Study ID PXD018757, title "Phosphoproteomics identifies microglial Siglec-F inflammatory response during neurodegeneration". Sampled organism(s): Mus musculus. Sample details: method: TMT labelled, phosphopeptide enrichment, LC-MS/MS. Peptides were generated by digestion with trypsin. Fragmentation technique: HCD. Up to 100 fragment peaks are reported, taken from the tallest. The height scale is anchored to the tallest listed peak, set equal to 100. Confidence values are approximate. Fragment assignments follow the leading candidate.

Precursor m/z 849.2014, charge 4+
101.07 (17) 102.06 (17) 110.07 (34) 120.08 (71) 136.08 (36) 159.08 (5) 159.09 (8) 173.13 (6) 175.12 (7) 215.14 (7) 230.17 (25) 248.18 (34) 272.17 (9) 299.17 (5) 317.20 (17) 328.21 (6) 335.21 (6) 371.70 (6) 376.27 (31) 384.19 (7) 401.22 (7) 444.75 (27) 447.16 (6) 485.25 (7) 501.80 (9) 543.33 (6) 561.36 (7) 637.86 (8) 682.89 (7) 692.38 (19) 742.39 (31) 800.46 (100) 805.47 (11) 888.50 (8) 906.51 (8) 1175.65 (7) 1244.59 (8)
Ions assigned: imm. E = 102.06, imm. F = 120.08, imm. Y = 136.08, y1 = 175.12, tag ion = 230.17, y6++ = 371.70, y3-NH3 = 384.19, y3 = 401.22, b4 = 692.38, y6 = 742.39, b5 = 805.47, b6-H2O = 888.50, b6 = 906.51, b9-H2O = 1175.65, y10 = 1244.59
Proposed sequence: (tmt)-AVEYLTLSSVASTDVLATVLEEMPPFPER
Probability: 0.90
Elemental formula: C150[13C]4H246N33[15N]O49S
Bonds covered: 7 of 28
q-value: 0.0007